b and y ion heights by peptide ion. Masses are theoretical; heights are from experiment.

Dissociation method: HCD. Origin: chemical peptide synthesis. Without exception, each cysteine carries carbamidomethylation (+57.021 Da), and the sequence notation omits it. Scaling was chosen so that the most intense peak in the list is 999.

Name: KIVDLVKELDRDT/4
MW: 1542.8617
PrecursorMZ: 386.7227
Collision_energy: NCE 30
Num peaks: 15
120.07 54 y1
242.19 147 b2
341.25 241 b3
391.19 382 y3
438.72 738 y7^2
456.28 783 b4
463.29 95 b8^2
488.26 361 y8^2
506.22 462 y4
569.37 146 b5
602.31 59 y10^2
619.30 399 y5
668.43 74 b6
748.35 999 y6
876.44 228 y7

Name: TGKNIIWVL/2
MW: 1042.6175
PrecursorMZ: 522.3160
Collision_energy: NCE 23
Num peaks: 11
132.10 211 y1
231.17 381 y2
287.17 22 b3
407.23 450 b7^2
417.25 124 y3
456.77 483 b8^2
514.30 106 b5
530.33 19 y4
627.38 419 b6
813.46 999 b7
912.53 331 b8

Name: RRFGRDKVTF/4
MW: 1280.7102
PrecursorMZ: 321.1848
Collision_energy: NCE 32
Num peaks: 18
157.11 108 b2^2
166.09 730 y1
225.14 37 b5^3
247.65 207 y4^2
259.15 24 b4^2
263.48 769 b6^3
267.13 86 y2
306.18 999 b7^3
337.20 146 b5^2
339.20 121 b8^3
372.88 187 b9^3
394.72 521 b6^2
411.73 22 y7^2
458.76 210 b7^2
494.30 96 y4
508.30 21 b8^2
517.30 45 b4
788.43 18 b6

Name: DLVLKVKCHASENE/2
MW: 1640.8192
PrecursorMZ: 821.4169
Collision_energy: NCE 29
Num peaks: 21
148.06 214 y1
229.12 735 b2
262.10 170 y2
328.19 999 b3
441.27 216 b4
582.83 148 b10^2
601.29 162 y10^2
626.35 170 b11^2
657.83 267 y11^2
668.43 227 b6
686.27 127 y6
690.87 327 b12^2
707.36 186 y12^2
747.89 599 b13^2
846.30 215 y7
974.40 336 y8
1073.47 329 y9
1093.62 82 b9
1164.66 124 b10
1201.56 282 y10
1314.65 152 y11

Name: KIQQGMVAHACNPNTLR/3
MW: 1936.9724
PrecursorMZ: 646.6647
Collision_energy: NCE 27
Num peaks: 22
175.12 55 y1
242.19 113 b2
497.27 542 b9^2
532.79 306 b10^2
541.76 334 y9^2
577.28 124 y10^2
600.35 294 y5
612.80 39 b11^2
626.81 60 y11^2
669.82 230 b12^2
686.37 65 b6
692.33 55 y12^2
714.39 175 y6
720.85 475 y13^2
775.37 40 b14^2
784.87 392 y14^2
848.90 881 y15^2
856.47 328 b8
874.42 370 y7
905.45 999 y16^2
945.46 522 y8
1082.52 102 y9

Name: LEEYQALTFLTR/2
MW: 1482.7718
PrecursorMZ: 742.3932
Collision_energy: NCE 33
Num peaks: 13
175.12 353 y1
243.13 999 b2
276.17 146 y2
372.18 479 b3
389.25 113 y3
535.24 84 b4
536.32 236 y4
637.37 592 y5
750.45 587 y6
821.49 931 y7
949.55 751 y8
1112.61 460 y9
1241.65 431 y10

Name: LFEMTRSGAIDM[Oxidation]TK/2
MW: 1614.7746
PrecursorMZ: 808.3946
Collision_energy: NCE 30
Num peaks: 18
147.11 482 y1
248.16 602 y2
261.16 411 b2
390.20 254 b3
395.20 447 y3
510.22 297 y4
613.80 222 y11^2
678.32 312 y12^2
751.37 77 y7
751.85 298 y13^2
778.39 260 b6
838.40 93 y8
993.48 262 b9
1095.55 110 y10
1106.57 497 b10
1221.59 999 b11
1355.63 114 y12
1368.63 90 b12

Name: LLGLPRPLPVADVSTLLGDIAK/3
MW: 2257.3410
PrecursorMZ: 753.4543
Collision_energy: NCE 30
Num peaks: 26
147.11 191 y1
218.15 132 y2
227.18 539 b2
284.20 87 b3
331.23 125 y3
430.79 104 b8^2
479.32 277 b9^2
503.28 680 y5
508.80 97 y10^2
528.85 108 b10^2
564.37 107 b11^2
616.37 709 y6
621.88 810 b12^2
714.93 116 b14^2
729.45 385 y7
756.44 120 y15^2
830.50 434 y8
860.57 390 b8
917.53 999 y9
1016.59 661 y20^2
1016.60 661 y10
1056.69 200 b10
1127.73 105 b11
1131.63 158 y11
1202.66 126 y12
1242.76 634 b12

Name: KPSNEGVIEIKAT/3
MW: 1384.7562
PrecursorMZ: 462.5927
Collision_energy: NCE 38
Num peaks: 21
120.07 703 y1
157.10 94 b3^2
191.10 43 y2
214.12 9 b4^2
216.64 8 y4^2
226.15 343 b2
278.64 162 b5^2
307.15 68 b6^2
313.19 63 b3
319.20 999 y3
337.71 65 y6^2
413.23 11 b8^2
427.23 275 b4
432.28 480 y4
556.27 340 b5
561.32 327 y5
613.29 979 b6
674.41 111 y6
712.36 684 b7
825.45 45 b8
954.49 14 b9

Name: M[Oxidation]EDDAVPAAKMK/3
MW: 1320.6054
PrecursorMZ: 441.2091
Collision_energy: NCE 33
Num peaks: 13
147.11 413 y1
239.15 40 y4^2
277.09 213 b2
278.15 184 y2
323.19 863 y6^2
392.11 119 b3
406.25 110 y3
477.29 294 y4
507.14 422 b4
548.32 429 y5
578.18 485 b5
645.38 999 y6
677.24 31 b6

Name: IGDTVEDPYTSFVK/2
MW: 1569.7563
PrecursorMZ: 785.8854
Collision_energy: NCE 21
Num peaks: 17
147.11 214 y1
246.18 71 y2
286.14 189 b3
387.19 213 b4
480.28 96 y4
486.26 341 b5
615.30 254 b6
643.32 90 y11^2
700.83 99 y12^2
729.34 84 y13^2
730.33 381 b7
841.45 606 y7
956.47 538 y8
1085.52 999 y9
1184.58 337 y10
1424.66 76 b13
1457.68 87 y13

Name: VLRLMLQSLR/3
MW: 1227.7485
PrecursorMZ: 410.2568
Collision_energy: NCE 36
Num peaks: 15
175.12 999 y1
213.16 30 b2
288.20 126 y2
369.26 363 b3
375.24 717 y3
482.34 314 b4
503.29 610 y4
508.81 106 y8^2
565.35 434 y9^2
613.39 610 b5
616.38 285 y5
726.47 121 b6
747.42 93 y6
860.50 130 y7
941.56 36 b8

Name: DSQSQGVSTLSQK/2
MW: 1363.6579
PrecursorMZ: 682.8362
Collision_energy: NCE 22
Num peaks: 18
147.11 148 y1
275.17 140 y2
331.12 257 b3
362.20 370 y3
418.16 276 b4
475.29 135 y4
546.22 197 b5
576.34 133 y5
581.81 409 y11^2
603.24 102 b6
663.37 999 y6
702.31 306 b7
762.44 146 y7
789.34 91 b8
819.46 968 y8
947.52 261 y9
1003.47 84 b10
1034.55 591 y10